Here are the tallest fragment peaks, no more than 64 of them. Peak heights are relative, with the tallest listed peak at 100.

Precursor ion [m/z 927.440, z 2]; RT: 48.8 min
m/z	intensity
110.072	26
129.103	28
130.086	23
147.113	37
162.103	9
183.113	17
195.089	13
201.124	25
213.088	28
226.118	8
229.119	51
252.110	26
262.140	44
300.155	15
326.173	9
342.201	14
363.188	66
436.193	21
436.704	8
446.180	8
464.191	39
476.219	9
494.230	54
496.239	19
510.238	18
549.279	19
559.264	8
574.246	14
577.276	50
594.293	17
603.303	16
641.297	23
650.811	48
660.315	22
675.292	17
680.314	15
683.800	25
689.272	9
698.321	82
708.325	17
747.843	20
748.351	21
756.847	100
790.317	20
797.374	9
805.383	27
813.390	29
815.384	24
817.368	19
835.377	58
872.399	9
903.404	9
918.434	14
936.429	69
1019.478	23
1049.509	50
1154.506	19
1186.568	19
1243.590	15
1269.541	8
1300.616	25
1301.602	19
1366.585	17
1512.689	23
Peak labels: 756.847: y14++; 698.321: y6+; 936.429: y8+; 363.188: y3+; 835.377: y7+; 494.230: y4+; 229.119: b2+; 1049.509: y9+; 577.276: internal PDGGHL; 650.811: y12++; 262.140: y2+; 464.191: internal PDGGH; 147.113: y1+; 813.390: y15++; 129.103: y1-H2O+; 213.088: internal PD; 805.383: b8+; 252.110: internal GGH; 110.072: Imm-H; 1300.616: y12+; 201.124: a2+; 641.297: y5+; 130.086: y1-NH3+; 1512.689: y14+; 748.351: y14-H2O++ M+1; 747.843: y14-H2O++; 1186.568: y10+; 817.368: y7-H2O+; 708.325: y13++; 1243.590: y11+; 680.314: y6-H2O+; 918.434: prec-H2O++; 342.201: b3+; 195.089: internal GH; 476.219: y4-H2O+; 326.173: internal DLP
Likeliest peptide: LDLPDGGHLTHGFMTDK
Confidence: good, 90%
Alternative assignments: none
Modifications: none | Calculated monoisotopic mass: 1852.8778 Da | Share of listed intensity explained: 74% | Bonds covered: 15 of 16 | Protein: Serine hydroxymethyltransferase, cytosolic (SHMT1, P34896) | Residues: 141-157 | Taxon: Homo sapiens | Order not fixed by the main ion series: L1-D2

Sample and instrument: Taxon: Homo sapiens. The peptide ions were fragmented by HCD.